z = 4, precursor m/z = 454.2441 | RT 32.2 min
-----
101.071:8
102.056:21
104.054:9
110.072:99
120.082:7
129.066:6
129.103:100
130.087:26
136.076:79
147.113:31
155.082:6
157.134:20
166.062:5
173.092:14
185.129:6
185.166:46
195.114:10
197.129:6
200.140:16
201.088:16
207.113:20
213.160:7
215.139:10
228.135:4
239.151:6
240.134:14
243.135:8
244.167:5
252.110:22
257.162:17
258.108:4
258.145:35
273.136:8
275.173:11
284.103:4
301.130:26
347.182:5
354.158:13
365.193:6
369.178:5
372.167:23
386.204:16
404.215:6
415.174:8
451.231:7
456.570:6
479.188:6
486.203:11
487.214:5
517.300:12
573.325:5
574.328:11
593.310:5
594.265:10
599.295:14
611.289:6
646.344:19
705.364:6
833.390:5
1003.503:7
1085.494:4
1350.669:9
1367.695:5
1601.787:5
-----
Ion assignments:
ion	m/z
y1	147.113
y2	275.173
y3	404.215
y4	517.300
y5	646.344
y8	1003.503
y11	1367.695
y11 3+	456.570
y13	1601.787
b2	213.160
y1-H2O	129.103
y1-NH3	130.087
y2-H2O	257.162
y2-NH3	258.145
y3-H2O	386.204
y11-NH3	1350.669
a2	185.166
internal LA-CO	157.134
internal LA	185.129
internal NI-CO	200.140
internal EL-CO	215.139
internal NI	228.135
internal EL	243.135
internal HN	252.110
internal EQ	258.108
internal YH-CO	273.136
internal YH	301.130
internal HNI	365.193
internal AYH	372.167
internal YHN	415.174
internal NDKE	487.214
imm Q	101.071
imm E	102.056
imm H	110.072
imm Y	136.076
Peptide: VLAYHNINDKELEQK (confident)
Mods: none
Theoretical neutral mass: 1812.9370 Da
Share of listed intensity explained: 75%
Stretches of unproven order: V1-L2, A3-Y4, H5-I7, N8-K10

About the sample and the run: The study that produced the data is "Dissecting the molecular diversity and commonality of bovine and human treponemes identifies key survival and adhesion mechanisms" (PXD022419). Conditions of this sample: material: cell pellet. The proteins had been digested by trypsin. For these measurements the instrument was Q Exactive.